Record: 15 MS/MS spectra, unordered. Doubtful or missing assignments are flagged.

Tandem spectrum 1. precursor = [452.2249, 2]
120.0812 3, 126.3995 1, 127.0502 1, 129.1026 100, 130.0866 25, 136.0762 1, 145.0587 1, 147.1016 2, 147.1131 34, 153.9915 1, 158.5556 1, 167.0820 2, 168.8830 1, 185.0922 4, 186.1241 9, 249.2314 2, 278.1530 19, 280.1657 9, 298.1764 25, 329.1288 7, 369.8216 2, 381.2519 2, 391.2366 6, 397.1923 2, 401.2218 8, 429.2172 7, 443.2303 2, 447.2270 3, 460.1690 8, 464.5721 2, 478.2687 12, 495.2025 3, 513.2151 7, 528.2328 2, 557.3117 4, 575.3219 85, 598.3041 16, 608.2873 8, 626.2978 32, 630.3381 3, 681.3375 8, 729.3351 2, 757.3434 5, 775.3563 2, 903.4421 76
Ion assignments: 129.1026 y1-18, 130.0866 y1-17, 147.1131 y1, 167.0820 internal-PS-18, 185.0922 internal-PS, 186.1241 internal-GK, 278.1530 y2, 280.1657 internal-PSL-18, 298.1764 internal-PSL, 329.1288 b3, 391.2366 y3, 429.2172 internal-PSLM, 478.2687 y4, 495.2025 b5-18, 513.2151 b5, 557.3117 y5-18, 575.3219 y5, 598.3041 a6, 608.2873 b6-18, 626.2978 b6, 757.3434 b7, 903.4421 precursor
Best hit: C[Pyro-carbamidomethyl]GKPSLMK
Assignment confidence: likely
Next best: none

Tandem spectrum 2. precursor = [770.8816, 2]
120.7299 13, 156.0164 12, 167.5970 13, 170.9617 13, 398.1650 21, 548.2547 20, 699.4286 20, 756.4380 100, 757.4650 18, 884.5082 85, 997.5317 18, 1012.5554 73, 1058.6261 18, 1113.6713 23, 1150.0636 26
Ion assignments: 398.1650 b4, 699.4286 y7, 756.4380 y8, 884.5082 y9, 1012.5554 y10
Best hit: PADNMQQGPAAATLR
Assignment confidence: probable
Next best: none
Protein match: Acetyl-CoA carboxylase isoform X1 (LOC113498903, A0A7E5W2N9)
Protein's organism: Trichoplusia ni

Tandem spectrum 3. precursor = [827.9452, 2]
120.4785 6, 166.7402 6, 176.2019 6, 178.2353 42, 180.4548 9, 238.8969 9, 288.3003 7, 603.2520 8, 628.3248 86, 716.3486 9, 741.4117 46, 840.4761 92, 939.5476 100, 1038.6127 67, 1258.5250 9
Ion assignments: 628.3248 y6, 716.3486 b7, 741.4117 y7, 840.4761 y8, 939.5476 y9, 1038.6127 y10
Best hit: ALTDSEVVVIPAGMPR
Assignment confidence: probable
Next best: none
Protein match: Malate dehydrogenase (LOC113495992, A0A7E5VRR1)
Protein's organism: Trichoplusia ni

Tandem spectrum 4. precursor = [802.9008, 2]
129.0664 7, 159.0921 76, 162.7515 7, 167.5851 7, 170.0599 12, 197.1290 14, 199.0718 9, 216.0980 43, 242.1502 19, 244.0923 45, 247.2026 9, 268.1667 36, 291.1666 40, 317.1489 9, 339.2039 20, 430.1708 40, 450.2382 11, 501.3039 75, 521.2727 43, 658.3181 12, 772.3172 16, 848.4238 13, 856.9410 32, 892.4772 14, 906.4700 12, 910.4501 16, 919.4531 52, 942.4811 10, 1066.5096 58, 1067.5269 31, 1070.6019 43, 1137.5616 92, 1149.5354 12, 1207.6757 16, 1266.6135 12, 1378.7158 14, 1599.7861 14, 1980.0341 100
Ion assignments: 159.0921 immonium W, 242.1502 internal-IQ, 268.1667 internal-PIG, 291.1666 y3, 339.2039 internal-PIQ, 450.2382 b4-18, 501.3039 y5, 521.2727 b5-18, 848.4238 y7, 919.4531 y8, 1066.5096 y9, 1137.5616 y10, 1378.7158 y12
Best hit: EPIQAFAW[Dioxidation]EPIGSK
Assignment confidence: probable
Next best: none
Protein match: Eukaryotic translation initiation factor 3 subunit B (LOC113494682, A0A7E5VL21)
Protein's organism: Trichoplusia ni

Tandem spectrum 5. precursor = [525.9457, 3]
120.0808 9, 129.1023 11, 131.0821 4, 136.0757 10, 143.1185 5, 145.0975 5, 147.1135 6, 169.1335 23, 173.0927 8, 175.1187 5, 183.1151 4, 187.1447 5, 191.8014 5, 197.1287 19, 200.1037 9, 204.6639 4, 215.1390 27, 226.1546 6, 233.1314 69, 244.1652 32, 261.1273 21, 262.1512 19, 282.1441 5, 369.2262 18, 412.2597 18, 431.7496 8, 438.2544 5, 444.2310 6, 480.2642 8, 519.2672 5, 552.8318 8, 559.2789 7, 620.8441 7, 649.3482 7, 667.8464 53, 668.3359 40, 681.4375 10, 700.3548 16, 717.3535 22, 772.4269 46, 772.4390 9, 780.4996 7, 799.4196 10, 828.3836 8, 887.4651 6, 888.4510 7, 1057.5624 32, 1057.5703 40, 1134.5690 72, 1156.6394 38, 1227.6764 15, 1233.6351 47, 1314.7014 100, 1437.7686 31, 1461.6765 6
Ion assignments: 129.1023 y1-18, 147.1135 y1, 197.1287 b2-64, 226.1546 y2-18, 233.1314 a2, 244.1652 y2, 261.1273 b2, 444.2310 y8^2+, 649.3482 y13-17^2+, 772.4269 y7, 887.4651 y8, 1057.5624 y10, 1156.6394 y11, 1227.6764 y12, 1314.7014 y13
Best hit: M[Oxidation]LSAVGLDSRPSTPK isolated at M+1
Assignment confidence: confident
Next best: none

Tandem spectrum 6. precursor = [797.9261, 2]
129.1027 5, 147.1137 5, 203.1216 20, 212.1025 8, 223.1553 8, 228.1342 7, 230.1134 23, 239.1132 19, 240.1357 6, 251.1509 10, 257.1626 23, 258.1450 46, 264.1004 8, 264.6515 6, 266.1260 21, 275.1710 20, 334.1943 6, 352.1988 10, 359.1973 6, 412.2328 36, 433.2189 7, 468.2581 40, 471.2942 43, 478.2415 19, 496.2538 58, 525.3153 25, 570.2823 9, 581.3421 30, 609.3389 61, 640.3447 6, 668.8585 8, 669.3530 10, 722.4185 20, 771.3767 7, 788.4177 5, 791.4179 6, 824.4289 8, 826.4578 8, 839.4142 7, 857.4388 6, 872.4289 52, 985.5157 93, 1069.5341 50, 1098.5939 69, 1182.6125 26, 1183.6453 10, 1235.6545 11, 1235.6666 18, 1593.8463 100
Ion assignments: 129.1027 y1-18, 147.1137 y1, 223.1553 internal-HI-28, 239.1132 internal-TH, 240.1357 b3-18, 251.1509 internal-HI, 257.1626 y2-18, 258.1450 b3, 266.1260 internal-HQ, 275.1710 y2, 352.1988 internal-LTH, 359.1973 b4, 412.2328 y3, 468.2581 a5, 478.2415 b5-18, 496.2538 b5, 525.3153 y4, 581.3421 a6, 609.3389 b6, 640.3447 y5, 668.8585 y11^2+, 722.4185 b7, 771.3767 y6, 788.4177 precursor-18^2+, 872.4289 y7, 985.5157 y8, 1069.5341 b10, 1098.5939 y9, 1182.6125 b11, 1235.6545 y10, 1593.8463 precursor
Best hit: SGLTHIITMDLHQK isolated at M+1
Assignment confidence: confident
Next best: none

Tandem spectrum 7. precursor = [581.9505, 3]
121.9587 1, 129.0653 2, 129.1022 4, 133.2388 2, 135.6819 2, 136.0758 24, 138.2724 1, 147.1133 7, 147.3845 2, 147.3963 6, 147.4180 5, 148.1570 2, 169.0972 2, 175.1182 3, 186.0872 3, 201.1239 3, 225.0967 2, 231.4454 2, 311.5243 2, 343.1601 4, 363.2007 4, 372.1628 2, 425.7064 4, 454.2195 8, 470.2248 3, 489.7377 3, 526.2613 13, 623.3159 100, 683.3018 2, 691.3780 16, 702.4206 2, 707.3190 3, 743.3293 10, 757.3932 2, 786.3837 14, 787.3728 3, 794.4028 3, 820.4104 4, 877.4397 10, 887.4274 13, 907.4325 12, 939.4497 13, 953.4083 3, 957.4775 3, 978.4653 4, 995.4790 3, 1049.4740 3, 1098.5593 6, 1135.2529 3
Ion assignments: 136.0758 immonium Y, 175.1182 y1, 186.0872 internal-QG, 363.2007 y3, 372.1628 b7^2+, 470.2248 b9-18^2+, 526.2613 y4, 623.3159 y5, 743.3293 b7, 786.3837 y6, 887.4274 y7, 939.4497 b9-18, 957.4775 b9
Best hit: DKADQGQLTYPYSTR isolated at M+1
Assignment confidence: confident
Next best: none

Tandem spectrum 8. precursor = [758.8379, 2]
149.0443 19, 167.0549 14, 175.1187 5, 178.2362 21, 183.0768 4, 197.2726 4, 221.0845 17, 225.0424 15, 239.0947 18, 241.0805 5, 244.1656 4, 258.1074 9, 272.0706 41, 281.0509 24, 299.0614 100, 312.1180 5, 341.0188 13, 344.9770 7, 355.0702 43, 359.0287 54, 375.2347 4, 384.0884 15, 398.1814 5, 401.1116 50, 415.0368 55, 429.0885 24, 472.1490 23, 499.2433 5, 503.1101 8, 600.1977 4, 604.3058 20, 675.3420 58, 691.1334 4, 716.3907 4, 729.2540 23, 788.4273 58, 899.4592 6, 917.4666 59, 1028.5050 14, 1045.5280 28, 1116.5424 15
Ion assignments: 175.1187 y1, 241.0805 internal-Q[Ammonia-loss]E, 258.1074 internal-QE, 272.0706 b2, 312.1180 internal-Q[Ammonia-loss]EA, 375.2347 y3, 384.0884 b3-17, 401.1116 b3, 472.1490 b4, 604.3058 y5, 675.3420 y6, 729.2540 b6, 788.4273 y7, 899.4592 y8-18, 917.4666 y8, 1028.5050 y9-17, 1045.5280 y9
Best hit: C[Carbamidomethyl]Q[Ammonia-loss]EAQEIANDSLR
Assignment confidence: likely
Next best: none

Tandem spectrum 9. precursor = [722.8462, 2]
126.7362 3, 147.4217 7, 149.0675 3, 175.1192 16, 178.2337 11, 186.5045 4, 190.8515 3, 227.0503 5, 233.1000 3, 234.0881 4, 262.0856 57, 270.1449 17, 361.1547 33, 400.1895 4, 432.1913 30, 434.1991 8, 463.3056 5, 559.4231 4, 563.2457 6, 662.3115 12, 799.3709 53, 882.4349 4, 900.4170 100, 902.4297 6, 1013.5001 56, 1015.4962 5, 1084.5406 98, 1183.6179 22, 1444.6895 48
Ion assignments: 175.1192 y1, 234.0881 a2, 262.0856 b2, 361.1547 b3, 400.1895 y7^2+, 432.1913 b4, 434.1991 y4, 563.2457 y5, 662.3115 y6, 799.3709 y7, 900.4170 y8, 1013.5001 y9, 1084.5406 y10, 1183.6179 y11, 1444.6895 precursor
Best hit: TC[Carbamidomethyl]VAITHVESGDR
Assignment confidence: confident
Next best: none

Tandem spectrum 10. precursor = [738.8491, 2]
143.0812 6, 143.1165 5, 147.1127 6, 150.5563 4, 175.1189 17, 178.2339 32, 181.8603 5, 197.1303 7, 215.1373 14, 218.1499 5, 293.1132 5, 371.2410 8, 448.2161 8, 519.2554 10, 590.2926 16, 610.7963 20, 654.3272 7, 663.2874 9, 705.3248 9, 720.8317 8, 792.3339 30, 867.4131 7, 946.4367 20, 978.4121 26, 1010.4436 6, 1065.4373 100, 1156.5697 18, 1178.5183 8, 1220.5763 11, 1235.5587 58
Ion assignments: 143.0812 b2, 175.1189 y1, 663.2874 y5, 792.3339 y6, 978.4121 y7, 1065.4373 y8, 1178.5183 y9, 1235.5587 y10
Best hit: AAVGLSWEQC[Carbamidomethyl]EAR
Assignment confidence: confident
Next best: none
Protein match: Fatty acid synthase (LOC113498344, A0A7E5W0P0)
Protein's organism: Trichoplusia ni

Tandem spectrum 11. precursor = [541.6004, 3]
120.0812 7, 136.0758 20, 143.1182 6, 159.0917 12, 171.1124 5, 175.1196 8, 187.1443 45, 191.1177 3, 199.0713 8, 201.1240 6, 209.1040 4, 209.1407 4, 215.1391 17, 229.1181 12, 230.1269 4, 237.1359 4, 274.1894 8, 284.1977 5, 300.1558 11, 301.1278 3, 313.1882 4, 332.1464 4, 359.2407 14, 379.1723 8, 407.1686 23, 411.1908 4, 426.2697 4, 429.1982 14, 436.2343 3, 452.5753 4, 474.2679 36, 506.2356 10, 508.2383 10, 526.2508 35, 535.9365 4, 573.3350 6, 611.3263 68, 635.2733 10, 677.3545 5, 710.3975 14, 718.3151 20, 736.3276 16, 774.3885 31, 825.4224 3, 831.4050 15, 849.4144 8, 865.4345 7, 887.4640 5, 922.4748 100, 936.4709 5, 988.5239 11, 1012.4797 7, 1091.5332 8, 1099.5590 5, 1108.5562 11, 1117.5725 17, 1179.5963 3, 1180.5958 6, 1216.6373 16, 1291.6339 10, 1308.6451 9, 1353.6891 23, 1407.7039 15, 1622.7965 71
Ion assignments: 136.0758 immonium Y, 175.1196 y1, 187.1443 internal-TL-28, 199.0713 b2, 201.1240 internal-VE-28, 209.1040 internal-AH, 209.1407 internal-HV-28, 215.1391 internal-TL, 229.1181 internal-VE, 237.1359 internal-HV, 300.1558 internal-DIA, 301.1278 internal-YH, 359.2407 y3, 379.1723 a4, 407.1686 b4, 474.2679 y4, 506.2356 b5, 535.9365 precursor-17^3+, 611.3263 y5, 635.2733 b6, 677.3545 y11^2+, 718.3151 b7-18, 736.3276 b7, 774.3885 y6, 831.4050 b8-18, 849.4144 b8, 887.4640 y7, 988.5239 y8, 1012.4797 b9, 1099.5590 y9-18, 1117.5725 y9, 1216.6373 y10, 1353.6891 y11, 1407.7039 y12-17, 1622.7965 precursor
Best hit: TN[Ammonia-loss]AHVETLYHDIAR
Assignment confidence: likely
Next best: none

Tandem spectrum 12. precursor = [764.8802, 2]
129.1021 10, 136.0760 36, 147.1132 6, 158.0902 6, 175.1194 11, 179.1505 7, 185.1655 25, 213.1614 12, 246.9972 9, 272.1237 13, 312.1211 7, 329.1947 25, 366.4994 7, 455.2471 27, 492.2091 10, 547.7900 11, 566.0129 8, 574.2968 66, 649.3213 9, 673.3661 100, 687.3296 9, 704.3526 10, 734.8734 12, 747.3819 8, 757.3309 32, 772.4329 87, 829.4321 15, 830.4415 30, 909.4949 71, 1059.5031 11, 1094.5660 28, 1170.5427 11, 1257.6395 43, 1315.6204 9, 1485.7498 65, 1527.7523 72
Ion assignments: 129.1021 a1, 136.0760 immonium Y, 158.0902 y1-17, 175.1194 y1, 272.1237 b2, 329.1947 y3, 455.2471 y9^2+, 492.2091 b4, 547.7900 y11^2+, 574.2968 y6, 649.3213 b12^2+, 673.3661 y7, 757.3309 b6, 772.4329 y8, 909.4949 y9, 1094.5660 y11, 1257.6395 y12
Best hit: [Carbamyl]-LDYGQHVVSGTPGR
Assignment confidence: probable
Next best: none

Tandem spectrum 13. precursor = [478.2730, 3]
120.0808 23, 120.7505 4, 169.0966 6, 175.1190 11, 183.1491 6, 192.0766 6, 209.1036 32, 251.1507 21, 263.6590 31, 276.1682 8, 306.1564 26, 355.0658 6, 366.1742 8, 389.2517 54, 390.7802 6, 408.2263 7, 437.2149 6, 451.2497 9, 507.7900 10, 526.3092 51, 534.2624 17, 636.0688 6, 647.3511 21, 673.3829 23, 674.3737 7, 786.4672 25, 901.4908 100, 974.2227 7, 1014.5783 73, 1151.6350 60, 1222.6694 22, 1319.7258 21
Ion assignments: 120.0808 immonium F, 169.0966 internal-PA, 175.1190 y1, 183.1491 a2, 209.1036 internal-AH, 251.1507 internal-HI, 263.6590 y4^2+, 276.1682 y2, 306.1564 internal-PAH, 389.2517 y3, 408.2263 y10^3+, 437.2149 internal-AHID, 451.2497 y7^2+, 507.7900 y8^2+, 526.3092 y4, 647.3511 b6, 673.3829 y5, 786.4672 y6, 901.4908 y7, 1014.5783 y8, 1151.6350 y9, 1222.6694 y10, 1319.7258 y11
Best hit: IPAHIDIFHLTR
Assignment confidence: confident
Next best: none

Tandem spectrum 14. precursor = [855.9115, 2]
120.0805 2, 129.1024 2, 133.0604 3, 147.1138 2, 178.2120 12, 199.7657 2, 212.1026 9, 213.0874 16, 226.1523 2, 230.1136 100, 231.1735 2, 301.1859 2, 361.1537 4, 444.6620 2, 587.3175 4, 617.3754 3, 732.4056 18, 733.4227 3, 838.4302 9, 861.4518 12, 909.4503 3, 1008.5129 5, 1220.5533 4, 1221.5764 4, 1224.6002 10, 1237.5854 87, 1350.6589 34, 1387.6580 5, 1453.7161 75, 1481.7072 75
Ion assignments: 120.0805 immonium F, 133.0604 y1, 212.1026 y2-18, 213.0874 y2-17, 230.1136 y2, 361.1537 y3, 617.3754 b5, 732.4056 b6, 861.4518 b7, 1008.5129 b8, 1220.5533 b10-17, 1237.5854 b10, 1350.6589 b11, 1453.7161 a12, 1481.7072 b12
Best hit: RVFITDEFNDLMPN
Assignment confidence: confident
Next best: none

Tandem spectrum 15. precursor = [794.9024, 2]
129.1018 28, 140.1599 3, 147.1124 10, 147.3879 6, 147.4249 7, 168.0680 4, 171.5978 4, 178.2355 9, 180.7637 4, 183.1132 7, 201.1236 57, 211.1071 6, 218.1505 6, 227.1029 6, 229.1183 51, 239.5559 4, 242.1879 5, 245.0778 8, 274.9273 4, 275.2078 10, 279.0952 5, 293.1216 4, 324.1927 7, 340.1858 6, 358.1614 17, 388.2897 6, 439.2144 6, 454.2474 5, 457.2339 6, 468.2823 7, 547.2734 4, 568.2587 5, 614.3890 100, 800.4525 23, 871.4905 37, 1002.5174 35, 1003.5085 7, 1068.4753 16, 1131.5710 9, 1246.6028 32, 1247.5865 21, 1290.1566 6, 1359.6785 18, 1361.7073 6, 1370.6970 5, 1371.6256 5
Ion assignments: 129.1018 y1-18, 147.1124 y1, 201.1236 a2, 211.1071 b2-18, 227.1029 internal-PE, 229.1183 b2, 242.1879 internal-LK, 245.0778 internal-DE, 275.2078 y2, 324.1927 b3-18, 340.1858 internal-PEL, 358.1614 internal-LDE, 388.2897 y3, 439.2144 b4-18, 457.2339 b4, 468.2823 internal-PELK, 568.2587 b5-18, 614.3890 y5, 800.4525 y7, 871.4905 y8, 1002.5174 y9, 1131.5710 y10, 1246.6028 y11, 1359.6785 y12
Best hit: EVLDEMAADPELKK isolated at M+1
Assignment confidence: confident
Next best: none

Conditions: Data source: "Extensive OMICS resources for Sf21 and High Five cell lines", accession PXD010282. Species listed for the study: Spodoptera frugiperda and Trichoplusia ni. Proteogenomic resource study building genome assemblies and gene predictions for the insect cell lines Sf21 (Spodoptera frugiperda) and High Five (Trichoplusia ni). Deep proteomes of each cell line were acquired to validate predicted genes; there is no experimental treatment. The sample was digested using trypsin. These are deconvoluted peaks, so an ion of higher charge, the precursor included, can appear at its 1+ m/z.